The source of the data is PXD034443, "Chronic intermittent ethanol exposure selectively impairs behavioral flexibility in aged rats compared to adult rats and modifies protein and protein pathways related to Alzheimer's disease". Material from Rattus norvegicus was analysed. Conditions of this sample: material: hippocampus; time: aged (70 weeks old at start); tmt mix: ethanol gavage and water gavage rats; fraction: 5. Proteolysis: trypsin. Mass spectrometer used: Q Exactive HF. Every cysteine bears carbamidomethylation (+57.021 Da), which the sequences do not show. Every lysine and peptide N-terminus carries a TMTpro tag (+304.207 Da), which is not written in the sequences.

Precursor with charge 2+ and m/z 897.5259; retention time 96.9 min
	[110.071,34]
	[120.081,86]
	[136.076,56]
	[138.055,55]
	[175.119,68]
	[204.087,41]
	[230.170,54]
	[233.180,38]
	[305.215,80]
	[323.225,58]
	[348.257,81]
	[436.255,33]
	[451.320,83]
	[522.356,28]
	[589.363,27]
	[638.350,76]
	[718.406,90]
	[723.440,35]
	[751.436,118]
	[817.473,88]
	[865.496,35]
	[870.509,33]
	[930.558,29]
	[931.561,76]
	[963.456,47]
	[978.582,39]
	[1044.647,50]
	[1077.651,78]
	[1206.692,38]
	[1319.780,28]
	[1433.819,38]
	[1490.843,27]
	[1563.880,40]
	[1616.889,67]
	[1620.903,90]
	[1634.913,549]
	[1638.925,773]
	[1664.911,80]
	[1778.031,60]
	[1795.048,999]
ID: GNLEVLLFTIQSR
How sure: 0.90
Precursor mass error: +0.0 ppm
Share of listed intensity explained: 11%
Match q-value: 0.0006
Precursor neutral mass: 1793.037 Da
Fragment annotation: 120.08 -> imm F, 175.12 -> y1, 305.22 -> intact tag, 589.36 -> b3, 718.41 -> b4, 817.47 -> b5, 930.56 -> b6